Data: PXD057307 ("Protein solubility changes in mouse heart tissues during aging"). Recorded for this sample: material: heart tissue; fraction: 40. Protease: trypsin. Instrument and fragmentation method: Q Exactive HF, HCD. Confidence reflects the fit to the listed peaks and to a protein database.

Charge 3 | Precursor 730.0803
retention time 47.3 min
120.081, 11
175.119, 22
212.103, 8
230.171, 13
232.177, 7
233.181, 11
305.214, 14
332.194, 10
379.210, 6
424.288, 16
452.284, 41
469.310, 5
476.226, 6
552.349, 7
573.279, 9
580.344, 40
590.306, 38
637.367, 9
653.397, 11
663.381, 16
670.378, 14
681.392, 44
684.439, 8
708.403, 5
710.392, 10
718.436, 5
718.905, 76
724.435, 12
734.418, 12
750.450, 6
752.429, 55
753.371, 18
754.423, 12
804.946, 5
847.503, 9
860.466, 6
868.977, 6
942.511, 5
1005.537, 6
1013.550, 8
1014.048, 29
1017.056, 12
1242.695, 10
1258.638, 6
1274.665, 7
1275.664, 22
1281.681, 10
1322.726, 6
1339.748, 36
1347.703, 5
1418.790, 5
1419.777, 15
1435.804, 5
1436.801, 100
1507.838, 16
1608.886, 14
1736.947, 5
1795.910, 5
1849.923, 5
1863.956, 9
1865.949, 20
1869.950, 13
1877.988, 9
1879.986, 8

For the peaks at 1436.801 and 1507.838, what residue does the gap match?
They sit 71.037 apart, and that matches alanine (A) (residue mass 71.037).

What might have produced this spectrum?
{"(+304.21)-FQTAPPGK(+304.21)YPNGFR": "99%"}

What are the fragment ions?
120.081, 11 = F immonium
175.119, 22 = y1
212.103, 8 = int(PN)
230.171, 13 = none
232.177, 7 = none
233.181, 11 = none
305.214, 14 = whole tag
332.194, 10 = none
379.210, 6 = y3
424.288, 16 = a1
452.284, 41 = b1
469.310, 5 = none
476.226, 6 = y4-NH3
552.349, 7 = a2
573.279, 9 = y5-NH3
580.344, 40 = b2
590.306, 38 = y5
637.367, 9 = none
653.397, 11 = a3
663.381, 16 = b3-H2O
670.378, 14 = y9++
681.392, 44 = b3
684.439, 8 = int(PPGK(+304.21))
708.403, 5 = none
710.392, 10 = y10-NH3++
718.436, 5 = b8++
718.905, 76 = y10++
724.435, 12 = a4
734.418, 12 = b4-H2O
750.450, 6 = int(PGK(+304.21)Y)
752.429, 55 = b4
753.371, 18 = y6
754.423, 12 = y11++
804.946, 5 = y12++
847.503, 9 = int(PPGK(+304.21)Y)
860.466, 6 = y13-NH3++
868.977, 6 = y13++
942.511, 5 = none
1005.537, 6 = none
1013.550, 8 = none
1014.048, 29 = none
1017.056, 12 = none
1242.695, 10 = y8
1258.638, 6 = none
1274.665, 7 = none
1275.664, 22 = none
1281.681, 10 = none
1322.726, 6 = y9-NH3
1339.748, 36 = y9
1347.703, 5 = none
1418.790, 5 = none
1419.777, 15 = y10-NH3
1435.804, 5 = none
1436.801, 100 = y10
1507.838, 16 = y11
1608.886, 14 = y12
1736.947, 5 = y13
1795.910, 5 = none
1849.923, 5 = none
1863.956, 9 = none
1865.949, 20 = none
1869.950, 13 = none
1877.988, 9 = none
1879.986, 8 = none